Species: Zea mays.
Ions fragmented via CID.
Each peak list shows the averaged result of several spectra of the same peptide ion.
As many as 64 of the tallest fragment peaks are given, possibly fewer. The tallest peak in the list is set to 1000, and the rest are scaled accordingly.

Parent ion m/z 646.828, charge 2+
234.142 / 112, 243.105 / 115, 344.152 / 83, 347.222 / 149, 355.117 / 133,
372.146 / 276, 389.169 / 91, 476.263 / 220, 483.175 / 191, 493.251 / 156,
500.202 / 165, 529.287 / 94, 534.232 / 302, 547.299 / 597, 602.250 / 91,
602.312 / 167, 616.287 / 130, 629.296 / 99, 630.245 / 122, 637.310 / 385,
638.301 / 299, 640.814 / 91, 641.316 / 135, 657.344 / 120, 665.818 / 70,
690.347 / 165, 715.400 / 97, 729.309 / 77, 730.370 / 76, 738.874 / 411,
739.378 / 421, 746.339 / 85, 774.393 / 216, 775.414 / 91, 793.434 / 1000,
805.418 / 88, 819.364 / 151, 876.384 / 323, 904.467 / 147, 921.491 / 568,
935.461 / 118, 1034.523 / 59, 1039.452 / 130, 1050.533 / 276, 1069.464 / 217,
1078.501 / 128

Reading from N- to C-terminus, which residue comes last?
Residue: lysine (K).

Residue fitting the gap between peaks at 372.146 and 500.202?
The distance between the peaks is 128.056, which fits the residue mass of glutamine (Q), 128.059.

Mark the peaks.
793.434 -> y7, 547.299 -> y5, 921.491 -> y8, 638.301 -> precursor-NH3²⁺, 372.146 -> b4, 1050.533 -> y9, 476.263 -> y4, 483.175 -> b5-NH3, 500.202 -> b5, 347.222 -> y3, 904.467 -> y8-NH3, 355.117 -> b4-NH3, 630.245 -> b6-NH3, 243.105 -> b3, 234.142 -> y2, 529.287 -> y5-H2O, 775.414 -> y7-H2O, 746.339 -> b7, 344.152 -> a4, 729.309 -> b7-NH3

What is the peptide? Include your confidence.
AGNEQFVAEISK (confidence 99%)

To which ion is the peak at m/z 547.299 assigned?
Assignment for m/z 547.299: y5, i.e. the last 5 residues (AEISK), charge 1+.

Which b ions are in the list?
b3, b4, b5 and b7.

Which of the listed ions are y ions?
y2, y3, y4, y5, y7, y8 and y9.

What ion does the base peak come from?
What appears at m/z 793.434 is y7, namely the last 7 residues (FVAEISK), charge 1+.